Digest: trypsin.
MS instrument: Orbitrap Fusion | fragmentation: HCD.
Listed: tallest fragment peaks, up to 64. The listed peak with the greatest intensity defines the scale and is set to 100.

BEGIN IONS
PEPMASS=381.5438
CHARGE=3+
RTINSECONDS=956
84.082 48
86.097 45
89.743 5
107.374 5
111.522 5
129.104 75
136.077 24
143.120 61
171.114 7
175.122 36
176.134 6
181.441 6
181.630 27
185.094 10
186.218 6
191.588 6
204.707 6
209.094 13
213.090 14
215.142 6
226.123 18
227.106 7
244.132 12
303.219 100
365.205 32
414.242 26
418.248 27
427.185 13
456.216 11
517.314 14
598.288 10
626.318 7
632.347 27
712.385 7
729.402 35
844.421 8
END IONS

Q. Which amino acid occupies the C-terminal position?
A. Arginine (R)

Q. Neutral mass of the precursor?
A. From (m/z − 1.00728) × 3 we get 1141.610 Da.

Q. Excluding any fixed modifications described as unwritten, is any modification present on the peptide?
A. No.

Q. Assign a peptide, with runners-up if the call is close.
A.
1. GLKDPDVDKR [near certain, 99%]

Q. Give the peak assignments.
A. immonium K-NH3 at 84.082; immonium L/I at 86.097; a2 at 143.120; b2 at 171.114; y1 at 175.122; internal DP-CO at 185.094; internal DP at 213.090; internal KD at 244.132; y2 at 303.219; y6^2+ at 365.205; b4 at 414.242; y3 at 418.248; internal KDPD at 456.216; y4 at 517.314; b6 at 626.318; y5 at 632.347; y6 at 729.402; y7 at 844.421